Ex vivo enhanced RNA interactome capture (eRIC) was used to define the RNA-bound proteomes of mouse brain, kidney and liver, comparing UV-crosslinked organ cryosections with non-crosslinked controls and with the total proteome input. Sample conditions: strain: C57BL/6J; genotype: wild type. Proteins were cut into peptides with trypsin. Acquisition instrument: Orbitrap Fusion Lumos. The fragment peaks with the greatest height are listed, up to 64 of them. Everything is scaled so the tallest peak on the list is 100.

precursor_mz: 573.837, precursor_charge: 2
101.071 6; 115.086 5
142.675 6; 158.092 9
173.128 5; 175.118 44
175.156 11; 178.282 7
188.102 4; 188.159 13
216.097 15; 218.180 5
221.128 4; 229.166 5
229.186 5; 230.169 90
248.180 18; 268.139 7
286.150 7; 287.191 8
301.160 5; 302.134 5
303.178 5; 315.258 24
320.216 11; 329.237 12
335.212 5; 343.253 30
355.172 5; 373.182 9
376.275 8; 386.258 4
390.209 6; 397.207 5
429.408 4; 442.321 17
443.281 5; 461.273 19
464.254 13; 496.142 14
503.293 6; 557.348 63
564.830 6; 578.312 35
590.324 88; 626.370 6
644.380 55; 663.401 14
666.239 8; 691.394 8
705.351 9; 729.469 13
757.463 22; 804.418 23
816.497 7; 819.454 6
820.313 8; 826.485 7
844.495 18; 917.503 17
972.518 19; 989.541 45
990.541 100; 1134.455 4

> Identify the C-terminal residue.
Arginine, R.

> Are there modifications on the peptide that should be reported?
Yes, this peptide carries a TMT 6/10/11-plex tag on the N-terminus.

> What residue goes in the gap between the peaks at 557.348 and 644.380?
The residue matching the gap of 87.032 is serine (S), residue mass 87.032.

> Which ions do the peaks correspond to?
101.071 [Imm-Q]; 158.092 [y1-17]; 175.118 [y1]; 188.102 [int(SQ-28)]; 216.097 [int(SQ)]; 230.169 [cleaved tag]; 286.150 [y2-17]; 302.134 [int(VDS)]; 303.178 [y2]; 315.258 [a1]; 343.253 [b1]; 373.182 [y3-17]; 390.209 [y3]; 442.321 [b2]; 503.293 [y4]; 557.348 [b3]; 564.830 [p-18^2]; 590.324 [y5]; 626.370 [b4-18]; 644.380 [b4]; 705.351 [y6]; 729.469 [a5]; 757.463 [b5]; 804.418 [y7]; 816.497 [a6]; 826.485 [b6-18]; 844.495 [b6]

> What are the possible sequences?
1. (tmt)-LVDSLSQR, probability 99%

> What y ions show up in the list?
y1, y2, y3, y4, y5, y6 and y7.